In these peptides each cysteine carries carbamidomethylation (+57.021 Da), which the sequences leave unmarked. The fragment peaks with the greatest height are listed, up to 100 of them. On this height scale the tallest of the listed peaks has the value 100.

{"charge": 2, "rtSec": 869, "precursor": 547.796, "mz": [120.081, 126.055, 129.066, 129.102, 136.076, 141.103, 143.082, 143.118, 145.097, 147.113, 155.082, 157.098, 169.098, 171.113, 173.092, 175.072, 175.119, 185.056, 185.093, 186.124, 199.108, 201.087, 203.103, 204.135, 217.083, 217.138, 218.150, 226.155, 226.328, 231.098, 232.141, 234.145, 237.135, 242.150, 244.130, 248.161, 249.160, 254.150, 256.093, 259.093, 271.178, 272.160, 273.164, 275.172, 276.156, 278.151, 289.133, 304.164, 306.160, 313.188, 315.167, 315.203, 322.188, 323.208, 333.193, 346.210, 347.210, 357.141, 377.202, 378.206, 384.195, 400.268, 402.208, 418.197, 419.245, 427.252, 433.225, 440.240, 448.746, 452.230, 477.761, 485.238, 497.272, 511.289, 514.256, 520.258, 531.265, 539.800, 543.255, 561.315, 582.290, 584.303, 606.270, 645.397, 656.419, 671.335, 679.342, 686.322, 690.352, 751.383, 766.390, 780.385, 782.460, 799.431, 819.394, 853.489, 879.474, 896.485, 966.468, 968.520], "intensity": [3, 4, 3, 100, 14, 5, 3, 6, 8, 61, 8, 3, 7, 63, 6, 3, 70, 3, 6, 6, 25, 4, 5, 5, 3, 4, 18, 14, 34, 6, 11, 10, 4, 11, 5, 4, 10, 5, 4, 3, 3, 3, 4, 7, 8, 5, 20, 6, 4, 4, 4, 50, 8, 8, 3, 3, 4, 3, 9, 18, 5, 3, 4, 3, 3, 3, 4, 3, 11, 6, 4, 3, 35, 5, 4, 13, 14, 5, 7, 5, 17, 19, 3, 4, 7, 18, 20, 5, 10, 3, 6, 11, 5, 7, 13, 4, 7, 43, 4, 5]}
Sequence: TPPKSPGDPAK (99%)
Mods: none
Chemical formula: C48H79N13O16
Monoisotopic mass: 1093.5768 Da
Share of listed intensity explained: 47%
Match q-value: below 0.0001
Protein: Tubulin polymerization-promoting protein (Tppp, D3ZQL7)
Taxon: Rattus norvegicus
Neutral mass: 1093.577 Da
Order taken from the database: G7-D8
Annotated peaks:
129.102 y1-H2O
147.113 y1
171.113 a2
199.108 b2
218.150 y2
244.130 y5 2+
278.151 b3-H2O
313.188 PKS internal
315.203 y3
323.208 PPK internal
357.141 SPGD internal
448.746 y9 2+
497.272 y10 2+
511.289 b5
582.290 PKSPGD internal
584.303 y6
671.335 y7
780.385 b8
799.431 y8
896.485 y9

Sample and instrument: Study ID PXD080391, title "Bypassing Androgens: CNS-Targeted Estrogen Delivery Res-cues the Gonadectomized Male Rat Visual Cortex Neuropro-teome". Sample: Rattus norvegicus. Experimental condition: strain: Brown Norway; material: visual cortex; treatment: orchiectomy. The digest was prepared with trypsin. Measurements were performed with Orbitrap Exploris 480 as the instrument.